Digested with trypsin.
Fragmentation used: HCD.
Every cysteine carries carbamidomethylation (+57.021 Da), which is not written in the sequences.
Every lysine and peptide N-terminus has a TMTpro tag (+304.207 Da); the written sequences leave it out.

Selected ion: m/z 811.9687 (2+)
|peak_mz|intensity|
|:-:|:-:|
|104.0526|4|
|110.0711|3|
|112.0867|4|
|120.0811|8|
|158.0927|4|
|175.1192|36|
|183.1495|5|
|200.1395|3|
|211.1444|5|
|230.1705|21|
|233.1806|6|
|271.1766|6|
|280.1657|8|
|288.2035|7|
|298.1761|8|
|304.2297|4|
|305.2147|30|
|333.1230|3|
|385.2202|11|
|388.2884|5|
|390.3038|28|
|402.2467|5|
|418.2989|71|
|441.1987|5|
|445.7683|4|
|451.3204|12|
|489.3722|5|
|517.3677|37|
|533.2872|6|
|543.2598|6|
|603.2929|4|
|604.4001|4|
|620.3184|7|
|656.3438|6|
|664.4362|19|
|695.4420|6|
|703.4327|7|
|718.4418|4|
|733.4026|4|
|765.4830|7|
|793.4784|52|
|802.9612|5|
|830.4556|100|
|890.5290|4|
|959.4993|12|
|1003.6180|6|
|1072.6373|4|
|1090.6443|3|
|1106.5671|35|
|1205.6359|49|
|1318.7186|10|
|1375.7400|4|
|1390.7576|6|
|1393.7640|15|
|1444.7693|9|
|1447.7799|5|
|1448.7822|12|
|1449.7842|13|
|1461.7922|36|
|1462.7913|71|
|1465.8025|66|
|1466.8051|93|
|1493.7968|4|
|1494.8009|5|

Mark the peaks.
y1 (175.1192), y2 (288.2035), y3 (402.2467), y4 (533.2872), y5 (620.3184), y6 (733.4026), y7 (830.4556), y8 (959.4993), y9 (1106.5671), y10 (1205.6359), b1 (418.2989), b2 (517.3677), b3 (664.4362), b4 (793.4784), b5 (890.5290), b6 (1003.6180), b7 (1090.6443), y1-NH3 (158.0927), y2-NH3 (271.1766), y3-NH3 (385.2202), y5-NH3 (603.2929), b7-H2O (1072.6373), a1 (390.3038), a2 (489.3722), a4 (765.4830), precursor-H2O++ (802.9612), int(PL-CO) (183.1495), int(PL) (211.1444), int(PLS-H2O) (280.1657), int(PLS) (298.1761), int(SMN) (333.1230), int(PLSMN) (543.2598), int(PLSMNL) (656.3438), immonium M (104.0526), immonium R-NH3 (112.0867), immonium F (120.0811), intact tag (305.2147)

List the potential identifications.
LVFEPLSMNLR 99%

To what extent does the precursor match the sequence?
We calculate m/z 811.9666, so the error is +2.6 ppm.